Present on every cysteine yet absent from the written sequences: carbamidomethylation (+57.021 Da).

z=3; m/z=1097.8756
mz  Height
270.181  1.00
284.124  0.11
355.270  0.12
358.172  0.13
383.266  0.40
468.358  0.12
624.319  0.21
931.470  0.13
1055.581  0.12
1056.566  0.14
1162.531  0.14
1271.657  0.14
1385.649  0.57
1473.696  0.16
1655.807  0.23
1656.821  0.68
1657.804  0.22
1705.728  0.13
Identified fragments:
y5: 624.319
y8 +GHI: 931.470
y12: 1385.649
b3 +GLV: 270.181
b4 +L: 383.266
a4: 355.270
NSVG internal: 358.172
Leading candidate: GLVLINSVGVIDGDYYNNPNNEGHIFAQMK, low
Observed mass: 3290.605 Da

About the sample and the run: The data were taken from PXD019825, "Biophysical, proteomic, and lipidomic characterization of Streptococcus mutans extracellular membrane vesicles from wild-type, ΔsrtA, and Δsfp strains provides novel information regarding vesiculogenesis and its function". Sample: Streptococcus mutans serotype C. Experimental condition: material: cytoplasmic membrane; medium: Terleckyj defined medium; genotype: srtA deletion. The proteins had been digested by trypsin. Instrument: Q Exactive HF.